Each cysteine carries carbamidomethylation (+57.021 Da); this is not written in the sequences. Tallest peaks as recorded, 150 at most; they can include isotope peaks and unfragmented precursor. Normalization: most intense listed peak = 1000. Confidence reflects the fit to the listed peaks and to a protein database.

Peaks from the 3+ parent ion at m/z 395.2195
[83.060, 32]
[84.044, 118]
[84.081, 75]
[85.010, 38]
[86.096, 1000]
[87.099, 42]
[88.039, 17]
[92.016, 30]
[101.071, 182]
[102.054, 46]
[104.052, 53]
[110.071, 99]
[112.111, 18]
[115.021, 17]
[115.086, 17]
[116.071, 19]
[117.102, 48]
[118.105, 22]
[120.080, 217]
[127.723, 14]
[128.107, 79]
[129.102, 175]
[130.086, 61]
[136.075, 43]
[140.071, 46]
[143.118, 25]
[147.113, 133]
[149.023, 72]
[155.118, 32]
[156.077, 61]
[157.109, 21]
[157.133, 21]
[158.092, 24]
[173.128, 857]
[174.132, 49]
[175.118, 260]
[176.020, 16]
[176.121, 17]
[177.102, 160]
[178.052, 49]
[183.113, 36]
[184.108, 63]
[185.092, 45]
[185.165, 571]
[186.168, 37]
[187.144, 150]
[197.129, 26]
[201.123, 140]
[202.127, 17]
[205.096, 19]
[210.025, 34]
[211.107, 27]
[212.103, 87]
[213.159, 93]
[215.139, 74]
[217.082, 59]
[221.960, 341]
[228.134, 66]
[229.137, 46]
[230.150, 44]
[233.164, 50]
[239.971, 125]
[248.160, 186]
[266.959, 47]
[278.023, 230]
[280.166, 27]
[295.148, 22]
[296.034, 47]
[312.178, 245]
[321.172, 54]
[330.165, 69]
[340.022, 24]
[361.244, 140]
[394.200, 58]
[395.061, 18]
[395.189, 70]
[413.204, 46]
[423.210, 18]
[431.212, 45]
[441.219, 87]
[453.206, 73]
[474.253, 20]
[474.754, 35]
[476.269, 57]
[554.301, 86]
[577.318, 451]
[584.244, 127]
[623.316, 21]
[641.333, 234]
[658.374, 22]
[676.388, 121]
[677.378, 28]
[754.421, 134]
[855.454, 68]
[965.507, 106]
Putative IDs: {"TVQTLSLEHR": 0.99}
Formula: C50H86N16O17; Calculated mass: 1182.6357 Da; Intensity explained: 43%; Backbone bonds with an ion: 8 of 9; Source protein: Espin (Espn, Q9ET47); Position in protein: 326-335; Species: Mus musculus; Observed mass: 1182.637 Da; Residues the ladder does not order: T1-V2
Annotation: E-18 immonium 84.04, L/I immonium 86.10, L/I immonium isotope 87.10, Q immonium 101.07, E immonium 102.05, H immonium 110.07, y1-18 157.11, y1-17 158.09, a2 173.13, a2 isotope 174.13, y1 175.12, y1 isotope 176.12, b2-18 183.11, b2 201.12, b2 isotope 202.13, y2-17 295.15, y2 312.18, y5^2 321.17, SLE internal 330.17, b4-17 413.20, y3-18 423.21, y3 441.22, y4 554.30, y5-18 623.32, y5 641.33, y6 754.42, y7 855.45, y8-18 965.51

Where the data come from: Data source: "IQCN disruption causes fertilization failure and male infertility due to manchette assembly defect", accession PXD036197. The biological source of the sample is Mus musculus. Sample details: strain: C57BL/6J; material: testis; time: 8 weeks of age; extract: calmodulin immunoprecipitation eluate. The enzyme used for digestion was trypsin. Spectra from Q Exactive HF. Multiply charged fragments may be listed at their singly charged m/z, since the data were charge-deconvoluted.